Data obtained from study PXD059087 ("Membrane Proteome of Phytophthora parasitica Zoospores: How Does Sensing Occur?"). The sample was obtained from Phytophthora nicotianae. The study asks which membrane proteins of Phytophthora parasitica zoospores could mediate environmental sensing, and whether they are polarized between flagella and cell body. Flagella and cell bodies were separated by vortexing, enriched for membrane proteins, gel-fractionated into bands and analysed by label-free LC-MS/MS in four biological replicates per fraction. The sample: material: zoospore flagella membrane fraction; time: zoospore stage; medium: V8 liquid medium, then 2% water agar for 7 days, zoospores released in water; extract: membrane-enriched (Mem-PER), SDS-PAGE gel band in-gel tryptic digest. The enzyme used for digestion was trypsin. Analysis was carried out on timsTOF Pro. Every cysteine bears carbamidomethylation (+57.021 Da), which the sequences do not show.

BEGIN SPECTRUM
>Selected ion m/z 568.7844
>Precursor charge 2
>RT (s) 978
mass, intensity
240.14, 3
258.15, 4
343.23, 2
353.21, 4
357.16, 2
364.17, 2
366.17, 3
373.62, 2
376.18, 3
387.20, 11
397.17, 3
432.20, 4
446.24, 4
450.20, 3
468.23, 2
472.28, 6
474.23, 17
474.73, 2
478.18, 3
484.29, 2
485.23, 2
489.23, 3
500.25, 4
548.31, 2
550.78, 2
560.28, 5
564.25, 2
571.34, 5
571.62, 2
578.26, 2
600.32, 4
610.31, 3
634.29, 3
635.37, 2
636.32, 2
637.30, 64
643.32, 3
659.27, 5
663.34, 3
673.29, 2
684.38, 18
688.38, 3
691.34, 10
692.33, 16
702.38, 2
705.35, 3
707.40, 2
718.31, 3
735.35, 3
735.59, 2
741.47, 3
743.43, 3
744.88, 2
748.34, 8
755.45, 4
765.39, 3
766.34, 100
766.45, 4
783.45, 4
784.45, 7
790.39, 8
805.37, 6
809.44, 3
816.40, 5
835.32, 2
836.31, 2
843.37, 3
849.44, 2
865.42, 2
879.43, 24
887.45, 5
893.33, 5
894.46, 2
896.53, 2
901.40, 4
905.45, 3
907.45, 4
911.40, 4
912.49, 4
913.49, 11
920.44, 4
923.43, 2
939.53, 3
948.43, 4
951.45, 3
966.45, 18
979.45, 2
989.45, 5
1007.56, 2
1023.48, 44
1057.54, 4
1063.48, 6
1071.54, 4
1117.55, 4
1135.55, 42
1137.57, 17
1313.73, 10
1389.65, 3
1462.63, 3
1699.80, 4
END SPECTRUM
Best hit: LGSIEYSPDR [secure]
Error: +2.9 ppm
Explained intensity: 44%
Backbone bonds with an ion: 7 of 9
Interpreted peaks:
  240.14 b3-H2O
  258.15 b3
  353.21 b4-H2O
  387.20 y3
  474.23 y4
  474.73 y8-H2O 2+
  637.30 y5
  663.34 b6
  748.34 y6-H2O
  766.34 y6
  879.43 y7
  948.43 y8-H2O
  966.45 y8
  1023.48 y9
Another precursor seems to contribute: RVGSLGNVEVGEDGSVK [z=3] - b7 684.38, b8 783.45, y8 790.39, b9 912.49